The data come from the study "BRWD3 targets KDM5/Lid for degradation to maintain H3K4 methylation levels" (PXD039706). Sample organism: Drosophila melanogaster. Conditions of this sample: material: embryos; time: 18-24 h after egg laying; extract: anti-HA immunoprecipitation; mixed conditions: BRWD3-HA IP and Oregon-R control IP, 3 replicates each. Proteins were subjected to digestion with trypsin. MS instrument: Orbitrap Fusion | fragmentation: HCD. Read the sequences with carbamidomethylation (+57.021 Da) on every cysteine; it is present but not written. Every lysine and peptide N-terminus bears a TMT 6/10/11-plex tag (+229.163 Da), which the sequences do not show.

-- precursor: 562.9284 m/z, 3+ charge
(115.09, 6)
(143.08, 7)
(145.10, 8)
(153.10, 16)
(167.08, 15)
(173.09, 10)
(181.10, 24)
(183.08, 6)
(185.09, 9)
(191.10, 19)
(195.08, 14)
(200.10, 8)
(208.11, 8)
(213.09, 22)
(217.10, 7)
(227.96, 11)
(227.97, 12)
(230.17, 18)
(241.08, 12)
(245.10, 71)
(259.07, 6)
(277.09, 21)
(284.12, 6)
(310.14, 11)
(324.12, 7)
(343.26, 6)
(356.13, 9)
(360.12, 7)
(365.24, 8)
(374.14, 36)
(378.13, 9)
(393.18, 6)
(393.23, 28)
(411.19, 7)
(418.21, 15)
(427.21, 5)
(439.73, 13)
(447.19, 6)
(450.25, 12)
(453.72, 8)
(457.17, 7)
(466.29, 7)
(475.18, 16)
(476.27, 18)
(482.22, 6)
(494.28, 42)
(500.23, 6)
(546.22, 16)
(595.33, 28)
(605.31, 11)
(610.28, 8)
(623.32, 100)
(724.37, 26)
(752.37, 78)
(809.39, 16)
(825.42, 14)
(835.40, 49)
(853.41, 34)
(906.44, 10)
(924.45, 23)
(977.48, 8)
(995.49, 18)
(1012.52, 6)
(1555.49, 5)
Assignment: YTEETAAQPM[Oxidation]ETA
Confidence in the match: firm, 99%
Precursor error: -1.4 ppm
Bond coverage: 8 of 12
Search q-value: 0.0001
Protein: GEO07453p1 (RpL26, Q9VVU2)
Protein positions: 137-149
Organism: Drosophila melanogaster
Ions assigned:
115.09  int(AA-28)
143.08  int(AA)
173.09  y2-18
191.10  y2
200.10  int(AQ)
217.10  int(PM[Oxidation]-28)
230.17  tag ion
245.10  int(PM[Oxidation])
259.07  int(M[Oxidation]E-18)
277.09  int(M[Oxidation]E)
356.13  int(PM[Oxidation]E-18)
360.12  int(M[Oxidation]ET-18)
365.24  a1
374.14  int(PM[Oxidation]E)
378.13  int(M[Oxidation]ET)
393.23  b1
466.29  a2
475.18  int(PM[Oxidation]ET)
476.27  b2-18
494.28  b2
500.23  y5-64
546.22  y5-18
595.33  a3
605.31  b3-18
623.32  b3
724.37  a4
752.37  b4
825.42  a5
835.40  b5-18
853.41  b5
906.44  b6-18
924.45  b6
977.48  b7-18
995.49  b7